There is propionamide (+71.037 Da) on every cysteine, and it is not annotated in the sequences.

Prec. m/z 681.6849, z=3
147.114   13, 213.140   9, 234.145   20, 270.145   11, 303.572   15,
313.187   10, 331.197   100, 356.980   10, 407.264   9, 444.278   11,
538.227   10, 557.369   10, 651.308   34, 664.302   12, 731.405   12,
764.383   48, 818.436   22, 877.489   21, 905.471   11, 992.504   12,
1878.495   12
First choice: IADDHVILSSSSSCLLPSK, near certain
Modified residues: only the fixed ones; Elemental formula: C87H147N23O31S; Theoretical neutral mass: 2042.0354 Da; Precursor error: -1.2 ppm; Protein: Lambda-crystallin homolog (CRYL1, Q8SPX7); Location: 115-133; Organism: Bos taurus; Precursor neutral mass: 2042.033 Da; Residues whose order the peaks leave open: I1-V6
Labelled peaks:
ion	m/z
y1	147.114
y2	234.145
y3-H2O	313.187
y3	331.197
y4	444.278
y5	557.369
b6	651.308
y6	731.405
b7	764.383
y7	818.436
b8	877.489
y8	905.471
y9	992.504

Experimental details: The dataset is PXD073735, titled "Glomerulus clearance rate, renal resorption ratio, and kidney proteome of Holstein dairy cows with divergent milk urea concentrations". The sample was taken from Bos taurus. Experimental condition: strain: German Holstein; material: kidney cortex and medulla; medium: total mixed ration, 15% crude protein. The peptides result from digestion with trypsin. Instrument of acquisition: Q Exactive HF.